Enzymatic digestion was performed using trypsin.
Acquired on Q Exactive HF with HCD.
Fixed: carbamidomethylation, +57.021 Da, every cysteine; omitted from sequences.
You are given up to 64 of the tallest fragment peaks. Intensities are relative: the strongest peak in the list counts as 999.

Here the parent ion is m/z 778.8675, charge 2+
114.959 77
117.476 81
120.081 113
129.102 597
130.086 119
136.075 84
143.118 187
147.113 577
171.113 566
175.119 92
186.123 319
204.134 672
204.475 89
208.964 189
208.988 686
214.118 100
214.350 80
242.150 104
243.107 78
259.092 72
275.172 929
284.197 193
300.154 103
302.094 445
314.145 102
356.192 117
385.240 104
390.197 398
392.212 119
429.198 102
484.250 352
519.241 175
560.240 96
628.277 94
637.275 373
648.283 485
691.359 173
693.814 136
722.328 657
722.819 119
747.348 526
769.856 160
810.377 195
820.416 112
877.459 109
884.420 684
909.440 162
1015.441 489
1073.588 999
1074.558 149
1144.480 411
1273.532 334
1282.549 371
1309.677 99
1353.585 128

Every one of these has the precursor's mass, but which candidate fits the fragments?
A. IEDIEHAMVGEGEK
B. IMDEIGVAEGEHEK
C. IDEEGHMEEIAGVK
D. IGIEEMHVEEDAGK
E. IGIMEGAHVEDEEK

D, sequence IGIEEMHVEEDAGK.

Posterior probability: 99%
What each peak is:
ion	m/z
y1-H2O	129.10
y1-NH3	130.09
a2	143.12
y1	147.11
b2	171.11
y2-H2O	186.12
y2	204.13
int EE	259.09
y3	275.17
b3	284.20
int GIE	300.15
y4	390.20
int GIEE	429.20
y5	519.24
y11-H2O²⁺	628.28
y11²⁺	637.28
y6	648.28
y12²⁺	693.81
y13²⁺	722.33
y7	747.35
precursor-H2O²⁺	769.86
b7	810.38
y8	884.42
b8	909.44
y9	1015.44
y10	1144.48
y11	1273.53
b11	1282.55
b12	1353.59